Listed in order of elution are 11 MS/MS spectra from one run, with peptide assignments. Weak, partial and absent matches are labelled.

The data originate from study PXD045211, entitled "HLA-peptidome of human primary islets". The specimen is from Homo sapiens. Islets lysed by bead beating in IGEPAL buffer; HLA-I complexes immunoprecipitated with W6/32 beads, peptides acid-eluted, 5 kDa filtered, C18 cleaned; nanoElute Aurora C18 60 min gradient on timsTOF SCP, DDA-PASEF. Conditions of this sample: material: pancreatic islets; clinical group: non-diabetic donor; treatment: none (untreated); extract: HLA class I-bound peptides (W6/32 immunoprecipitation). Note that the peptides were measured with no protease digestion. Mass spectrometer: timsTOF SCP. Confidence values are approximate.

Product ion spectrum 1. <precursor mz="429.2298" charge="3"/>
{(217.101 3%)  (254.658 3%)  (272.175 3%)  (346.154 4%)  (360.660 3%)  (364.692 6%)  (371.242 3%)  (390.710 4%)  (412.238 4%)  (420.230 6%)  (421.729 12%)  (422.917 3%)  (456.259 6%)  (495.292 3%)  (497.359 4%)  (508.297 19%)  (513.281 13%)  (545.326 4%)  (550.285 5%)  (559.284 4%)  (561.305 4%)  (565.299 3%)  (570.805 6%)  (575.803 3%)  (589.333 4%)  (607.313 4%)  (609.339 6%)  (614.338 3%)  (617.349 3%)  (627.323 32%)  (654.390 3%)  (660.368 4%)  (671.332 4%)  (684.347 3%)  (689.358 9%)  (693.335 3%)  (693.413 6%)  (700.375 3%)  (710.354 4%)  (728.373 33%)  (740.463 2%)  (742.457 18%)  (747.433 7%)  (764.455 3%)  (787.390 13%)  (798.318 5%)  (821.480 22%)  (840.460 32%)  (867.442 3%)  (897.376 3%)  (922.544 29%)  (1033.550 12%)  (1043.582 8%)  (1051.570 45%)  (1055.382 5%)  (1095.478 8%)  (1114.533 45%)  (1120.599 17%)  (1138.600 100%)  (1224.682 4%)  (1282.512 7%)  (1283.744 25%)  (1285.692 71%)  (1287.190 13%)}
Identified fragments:
mz,ion
272.175,y2 +PR
371.242,y3 +V
508.297,y4 +H
254.658,y4^2+
693.413,y6 +GK
764.455,y7 +A
821.480,y8 +G
922.544,y9 +T
1051.570,y10 +E
1138.600,y11 +S
747.433,y7-17
1033.550,y10-18
1120.599,y11-18
561.305,y11-17^2+
217.101,b2-18
Suggested sequence: FSETGAGKHVPR
ID confidence: 98%
Modifications: none
Theoretical neutral mass: 1284.6575 Da
Mass error: +7.8 ppm
Observed mass: 1284.668 Da

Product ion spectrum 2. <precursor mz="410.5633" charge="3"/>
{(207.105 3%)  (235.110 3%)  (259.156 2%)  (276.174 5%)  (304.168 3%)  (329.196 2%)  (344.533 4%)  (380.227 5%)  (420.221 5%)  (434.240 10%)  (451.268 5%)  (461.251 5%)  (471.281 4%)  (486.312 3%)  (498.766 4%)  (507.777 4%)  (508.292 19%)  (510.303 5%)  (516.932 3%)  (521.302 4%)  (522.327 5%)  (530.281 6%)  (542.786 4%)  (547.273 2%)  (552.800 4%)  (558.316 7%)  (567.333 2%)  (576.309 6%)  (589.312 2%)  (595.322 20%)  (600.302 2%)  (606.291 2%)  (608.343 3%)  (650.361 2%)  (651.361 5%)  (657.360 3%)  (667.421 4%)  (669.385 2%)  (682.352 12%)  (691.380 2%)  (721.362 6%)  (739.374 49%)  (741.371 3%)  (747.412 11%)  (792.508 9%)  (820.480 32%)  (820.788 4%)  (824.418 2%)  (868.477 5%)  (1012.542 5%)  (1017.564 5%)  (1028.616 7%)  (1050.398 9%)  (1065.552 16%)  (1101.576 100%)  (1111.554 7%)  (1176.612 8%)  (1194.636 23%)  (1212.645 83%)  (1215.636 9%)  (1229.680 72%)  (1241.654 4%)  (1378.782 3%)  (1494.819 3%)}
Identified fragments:
mz,ion
451.268,y3 +LRY
508.292,y4 +G
595.322,y5 +S
682.352,y6 +S
739.374,y7 +G
434.240,y8^2+ +K
507.777,y9^2+ +F
1101.576,y10 +S
721.362,y7-18
498.766,y9-18^2+
542.786,y10-17^2+
1229.680,prec
420.221,internal SFKG
Suggested sequence: KSFKGSSGLRY
ID confidence: 99%
Modifications: none
Theoretical neutral mass: 1228.6564 Da
Mass error: +9.5 ppm
Observed mass: 1228.668 Da

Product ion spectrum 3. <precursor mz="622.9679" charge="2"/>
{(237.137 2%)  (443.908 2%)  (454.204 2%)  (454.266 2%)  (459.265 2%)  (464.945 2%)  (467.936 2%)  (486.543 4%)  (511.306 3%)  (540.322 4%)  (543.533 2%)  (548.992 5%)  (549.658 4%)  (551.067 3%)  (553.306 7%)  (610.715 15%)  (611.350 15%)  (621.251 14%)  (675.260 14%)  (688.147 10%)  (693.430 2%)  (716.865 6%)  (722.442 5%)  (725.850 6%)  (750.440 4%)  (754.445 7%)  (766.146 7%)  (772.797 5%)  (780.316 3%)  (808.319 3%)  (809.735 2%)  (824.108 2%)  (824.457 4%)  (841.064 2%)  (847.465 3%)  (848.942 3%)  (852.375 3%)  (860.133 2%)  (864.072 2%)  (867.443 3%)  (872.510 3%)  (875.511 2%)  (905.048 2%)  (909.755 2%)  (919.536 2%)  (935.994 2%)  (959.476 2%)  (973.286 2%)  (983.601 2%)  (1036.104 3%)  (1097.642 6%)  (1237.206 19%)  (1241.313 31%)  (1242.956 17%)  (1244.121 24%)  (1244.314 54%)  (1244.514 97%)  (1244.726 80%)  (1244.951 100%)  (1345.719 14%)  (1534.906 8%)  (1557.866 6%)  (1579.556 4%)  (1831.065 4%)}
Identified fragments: no assignments
Suggested sequence: no reliable match
Observed mass: 1243.921 Da

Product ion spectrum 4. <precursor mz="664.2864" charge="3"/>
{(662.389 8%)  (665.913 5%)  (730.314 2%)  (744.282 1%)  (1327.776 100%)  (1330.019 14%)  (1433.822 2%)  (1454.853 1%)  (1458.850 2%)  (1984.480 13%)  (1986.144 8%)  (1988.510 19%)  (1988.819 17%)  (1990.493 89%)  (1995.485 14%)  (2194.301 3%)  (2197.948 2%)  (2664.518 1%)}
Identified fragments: no assignments
Suggested sequence: no confident match
Observed mass: 1989.837 Da

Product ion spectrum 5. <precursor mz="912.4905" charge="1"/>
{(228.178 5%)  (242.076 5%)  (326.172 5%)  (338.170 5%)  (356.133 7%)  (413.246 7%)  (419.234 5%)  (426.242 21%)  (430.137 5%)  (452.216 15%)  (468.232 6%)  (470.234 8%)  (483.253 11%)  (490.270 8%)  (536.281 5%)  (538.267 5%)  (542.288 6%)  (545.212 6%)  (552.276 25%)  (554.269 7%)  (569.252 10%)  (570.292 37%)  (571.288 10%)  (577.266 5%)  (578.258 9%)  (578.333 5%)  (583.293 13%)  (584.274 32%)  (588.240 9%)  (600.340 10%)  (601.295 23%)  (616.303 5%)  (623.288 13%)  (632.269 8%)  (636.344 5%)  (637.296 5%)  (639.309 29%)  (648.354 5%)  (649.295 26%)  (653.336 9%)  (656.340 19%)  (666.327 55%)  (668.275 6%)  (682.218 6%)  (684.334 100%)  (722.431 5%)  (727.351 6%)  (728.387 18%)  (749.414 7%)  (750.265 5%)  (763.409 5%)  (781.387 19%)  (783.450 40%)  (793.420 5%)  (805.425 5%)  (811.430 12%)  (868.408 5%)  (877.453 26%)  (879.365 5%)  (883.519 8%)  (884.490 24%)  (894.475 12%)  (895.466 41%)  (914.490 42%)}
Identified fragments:
mz,ion
601.295,y6
811.430,y8 +PL
426.242,b4
483.253,b5 +G
570.292,b6 +S
684.334,b7 +N
781.387,b8 +P
470.234,y5-17
583.293,y6-18
584.274,y6-17
793.420,y8-18
552.276,b6-18
666.327,b7-18
542.288,a6
656.340,a7
894.475,prec-18
895.466,prec-17
571.288,b6 13C
Suggested sequence: TPLNGSNPL
ID confidence: 95%
Modifications: none
Theoretical neutral mass: 911.4712 Da
Mass error: +13.1 ppm
Observed mass: 911.483 Da

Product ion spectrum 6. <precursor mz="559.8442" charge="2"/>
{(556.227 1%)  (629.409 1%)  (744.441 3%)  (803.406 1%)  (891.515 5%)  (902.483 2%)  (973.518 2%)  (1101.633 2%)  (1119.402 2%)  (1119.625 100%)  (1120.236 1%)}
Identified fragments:
mz,ion
744.441,y6
891.515,y7 +F
Suggested sequence: KVFLLKEEL
ID confidence: 85%
Modifications: none
Theoretical neutral mass: 1117.6747 Da
Mass error: -0.8 ppm
Observed mass: 1117.674 Da

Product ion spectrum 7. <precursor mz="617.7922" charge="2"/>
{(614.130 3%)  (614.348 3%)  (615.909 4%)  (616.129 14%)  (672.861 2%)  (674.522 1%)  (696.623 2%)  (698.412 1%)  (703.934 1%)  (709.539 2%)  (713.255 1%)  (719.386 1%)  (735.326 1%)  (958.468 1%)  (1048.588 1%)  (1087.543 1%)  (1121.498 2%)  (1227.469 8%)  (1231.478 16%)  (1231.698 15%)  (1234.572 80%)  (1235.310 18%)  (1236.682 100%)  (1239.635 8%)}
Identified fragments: no assignments
Suggested sequence: not identified
Observed mass: 1233.570 Da

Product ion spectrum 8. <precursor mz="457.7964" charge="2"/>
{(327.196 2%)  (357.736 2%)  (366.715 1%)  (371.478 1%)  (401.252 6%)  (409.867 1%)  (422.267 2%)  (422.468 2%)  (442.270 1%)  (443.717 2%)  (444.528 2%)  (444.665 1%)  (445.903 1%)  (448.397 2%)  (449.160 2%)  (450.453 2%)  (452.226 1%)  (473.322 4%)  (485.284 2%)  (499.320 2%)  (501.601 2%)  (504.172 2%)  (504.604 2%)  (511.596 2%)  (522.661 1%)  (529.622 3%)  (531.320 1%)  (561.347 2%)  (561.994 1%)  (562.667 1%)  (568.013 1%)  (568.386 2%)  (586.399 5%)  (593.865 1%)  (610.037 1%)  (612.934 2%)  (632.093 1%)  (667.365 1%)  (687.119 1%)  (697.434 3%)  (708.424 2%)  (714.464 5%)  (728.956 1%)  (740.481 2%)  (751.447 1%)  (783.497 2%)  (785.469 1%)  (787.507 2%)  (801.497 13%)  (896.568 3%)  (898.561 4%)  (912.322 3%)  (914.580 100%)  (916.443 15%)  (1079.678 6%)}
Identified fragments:
mz,ion
473.322,y4
714.464,y6 +QL
357.736,y6^2+
801.497,y7 +S
401.252,y7^2+
442.270,b4
697.434,b6 +RV
751.447,b7-17
914.580,prec
Suggested sequence: LSQLRVAK
ID confidence: 95%
Modifications: none
Theoretical neutral mass: 913.5709 Da
Mass error: +8.0 ppm
Observed mass: 913.578 Da

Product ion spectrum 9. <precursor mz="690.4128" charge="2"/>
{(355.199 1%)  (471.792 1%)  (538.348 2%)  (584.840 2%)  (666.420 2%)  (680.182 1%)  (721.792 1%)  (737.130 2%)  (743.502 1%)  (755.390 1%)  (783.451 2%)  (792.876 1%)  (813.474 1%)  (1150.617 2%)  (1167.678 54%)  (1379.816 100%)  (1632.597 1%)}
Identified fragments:
mz,ion
538.348,y4
666.420,y5 +Q
813.474,y6 +F
1167.678,y9 +PEK
1150.617,y9-17
1379.816,prec
355.199,internal PEK
Suggested sequence: VIPEKFQHILR
ID confidence: 90%
Modifications: none
Theoretical neutral mass: 1378.8085 Da
Mass error: +1.8 ppm
Observed mass: 1378.811 Da

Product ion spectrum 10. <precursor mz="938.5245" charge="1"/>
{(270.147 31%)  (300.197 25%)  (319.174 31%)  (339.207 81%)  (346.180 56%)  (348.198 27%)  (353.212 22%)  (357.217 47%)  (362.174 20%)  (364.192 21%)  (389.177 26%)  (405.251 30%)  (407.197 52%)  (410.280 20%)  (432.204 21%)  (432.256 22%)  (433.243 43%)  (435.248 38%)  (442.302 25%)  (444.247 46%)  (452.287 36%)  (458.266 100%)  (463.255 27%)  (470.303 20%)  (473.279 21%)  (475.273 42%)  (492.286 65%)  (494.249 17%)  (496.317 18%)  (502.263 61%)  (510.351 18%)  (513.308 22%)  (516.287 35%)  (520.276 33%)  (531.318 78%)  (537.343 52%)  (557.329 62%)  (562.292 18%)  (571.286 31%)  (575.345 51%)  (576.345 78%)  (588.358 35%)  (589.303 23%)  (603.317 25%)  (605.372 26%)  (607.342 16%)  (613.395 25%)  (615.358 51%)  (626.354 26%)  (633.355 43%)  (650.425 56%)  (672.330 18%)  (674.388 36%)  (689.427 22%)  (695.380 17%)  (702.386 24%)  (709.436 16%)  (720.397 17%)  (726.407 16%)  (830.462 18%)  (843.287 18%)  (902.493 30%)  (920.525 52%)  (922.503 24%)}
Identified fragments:
mz,ion
575.345,y6
364.192,b3 +YSI
463.255,b4 +V
520.276,b5 +G
633.355,b6 +L
720.397,b7 +S
458.266,y5-18
557.329,y6-18
502.263,b5-18
615.358,b6-18
702.386,b7-18
492.286,a5
605.372,a6
920.525,prec-18
300.197,internal SIV
357.217,internal SIVG
Suggested sequence: YSIVGLSSL
ID confidence: 95%
Modifications: none
Theoretical neutral mass: 937.5120 Da
Mass error: +5.5 ppm
Observed mass: 937.517 Da

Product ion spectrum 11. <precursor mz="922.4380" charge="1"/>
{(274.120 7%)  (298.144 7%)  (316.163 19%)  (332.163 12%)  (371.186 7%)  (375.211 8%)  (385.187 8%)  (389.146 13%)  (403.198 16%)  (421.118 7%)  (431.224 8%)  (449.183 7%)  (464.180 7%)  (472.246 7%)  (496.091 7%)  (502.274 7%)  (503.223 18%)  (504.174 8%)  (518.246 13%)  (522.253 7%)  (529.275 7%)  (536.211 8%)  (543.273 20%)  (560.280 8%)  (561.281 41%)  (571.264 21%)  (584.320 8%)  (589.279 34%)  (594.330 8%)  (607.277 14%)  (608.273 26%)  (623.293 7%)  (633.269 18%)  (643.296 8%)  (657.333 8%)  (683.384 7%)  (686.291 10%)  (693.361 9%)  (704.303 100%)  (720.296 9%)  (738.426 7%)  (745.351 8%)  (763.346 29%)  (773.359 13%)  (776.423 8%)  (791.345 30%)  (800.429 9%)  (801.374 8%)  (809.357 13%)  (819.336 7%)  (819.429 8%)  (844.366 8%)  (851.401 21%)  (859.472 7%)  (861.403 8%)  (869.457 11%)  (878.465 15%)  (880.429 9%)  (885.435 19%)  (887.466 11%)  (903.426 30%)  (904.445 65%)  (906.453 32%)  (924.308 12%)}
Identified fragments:
mz,ion
607.277,y5
851.401,y7 +PF
316.163,b3 +APF
403.198,b4 +S
589.279,b5 +W
704.303,b6 +D
791.345,b7 +S
385.187,b4-18
571.264,b5-18
686.291,b6-18
561.281,a5
763.346,a7
904.445,prec-18
332.163,internal PFS
389.146,internal SWD
518.246,internal PFSW
536.211,internal FSWD
633.269,internal PFSWD
720.296,internal PFSWDS
Suggested sequence: APFSWDSL
ID confidence: 95%
Modifications: none
Theoretical neutral mass: 921.4232 Da
Mass error: +8.1 ppm
Observed mass: 921.431 Da